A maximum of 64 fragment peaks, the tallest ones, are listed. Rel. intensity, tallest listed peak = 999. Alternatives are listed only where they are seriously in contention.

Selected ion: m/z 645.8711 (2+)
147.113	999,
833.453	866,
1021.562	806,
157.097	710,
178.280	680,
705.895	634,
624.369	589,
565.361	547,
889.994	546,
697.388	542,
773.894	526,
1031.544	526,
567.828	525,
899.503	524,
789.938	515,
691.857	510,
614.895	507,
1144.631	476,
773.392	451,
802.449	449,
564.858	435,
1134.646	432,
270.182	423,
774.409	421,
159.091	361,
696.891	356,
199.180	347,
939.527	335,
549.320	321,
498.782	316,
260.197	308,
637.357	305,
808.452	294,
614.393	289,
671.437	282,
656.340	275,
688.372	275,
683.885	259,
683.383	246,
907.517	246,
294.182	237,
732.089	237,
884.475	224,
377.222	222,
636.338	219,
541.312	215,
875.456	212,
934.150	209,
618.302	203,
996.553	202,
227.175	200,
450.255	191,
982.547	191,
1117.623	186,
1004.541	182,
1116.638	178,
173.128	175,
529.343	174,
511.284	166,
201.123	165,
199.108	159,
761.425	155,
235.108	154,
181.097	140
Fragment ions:
y1: 147.113
y2: 260.197
y6: 808.452
y7: 907.517
y8: 1021.562
y8++: 511.284
y9: 1134.646
y9++: 567.828
b1: 157.097
b2: 270.182
b6++: 377.222
b7: 884.475
b8: 1031.544
b9: 1144.631
y8-NH3: 1004.541
y9-NH3: 1117.623
a9: 1116.638
p-NH3++: 637.357
Sequences that fit:
* (+43.01)-ILNVNRMFLK, 0.80
Observed mass: 1289.728 Da

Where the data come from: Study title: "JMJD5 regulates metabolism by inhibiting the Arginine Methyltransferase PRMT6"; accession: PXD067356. The study's record names Homo sapiens and Mus musculus. The sample: genotype: JMJD5 catalytically dead mutant. The sample was digested using trypsin. Instrument and fragmentation method: Orbitrap Fusion Lumos, HCD.